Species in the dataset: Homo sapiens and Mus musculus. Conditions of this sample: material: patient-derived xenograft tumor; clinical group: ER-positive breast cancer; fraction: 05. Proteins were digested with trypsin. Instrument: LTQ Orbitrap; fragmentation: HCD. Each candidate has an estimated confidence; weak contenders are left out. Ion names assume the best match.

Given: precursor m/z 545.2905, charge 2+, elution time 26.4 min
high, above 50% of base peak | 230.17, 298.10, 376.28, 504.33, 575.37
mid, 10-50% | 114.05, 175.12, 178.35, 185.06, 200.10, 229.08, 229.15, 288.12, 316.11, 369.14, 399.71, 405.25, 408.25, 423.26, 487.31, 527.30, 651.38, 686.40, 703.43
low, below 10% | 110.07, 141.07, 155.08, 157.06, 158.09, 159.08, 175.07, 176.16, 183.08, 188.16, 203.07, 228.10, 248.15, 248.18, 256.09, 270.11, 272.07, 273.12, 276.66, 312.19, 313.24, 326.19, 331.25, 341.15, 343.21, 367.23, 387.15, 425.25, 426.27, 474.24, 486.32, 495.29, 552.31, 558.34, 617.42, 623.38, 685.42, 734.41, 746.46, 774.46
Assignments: b1 at 114.05 | internal SA-H2O at 141.07 | internal SA at 159.08 | internal DS-CO at 175.07 | internal DS-H2O at 185.06 | internal AQ at 200.10 | internal DS at 203.07 | b2 at 229.08 | intact tag at 230.17 | a3 at 288.12 | b3-H2O at 298.10 | b3 at 316.11 | b4-H2O at 369.14 | y1 at 376.28 | b4 at 387.15 | y2-H2O at 486.32 | y2-NH3 at 487.31 | y2 at 504.33 | y3-NH3 at 558.34 | y3 at 575.37 | y4-H2O at 685.42 | y4-NH3 at 686.40 | y4 at 703.43 | y5 at 774.46
Top candidate: (+42.01)-ADSAQAQK(+229.16), 99%
Molecular formula: C42[13C]4H77N12[15N]O17 | Theoretical neutral mass: 1088.5665 Da | Precursor mass error: -0.0 ppm | Organism: Homo sapiens | Precursor neutral mass: 1088.566 Da | Stretches of unproven order: none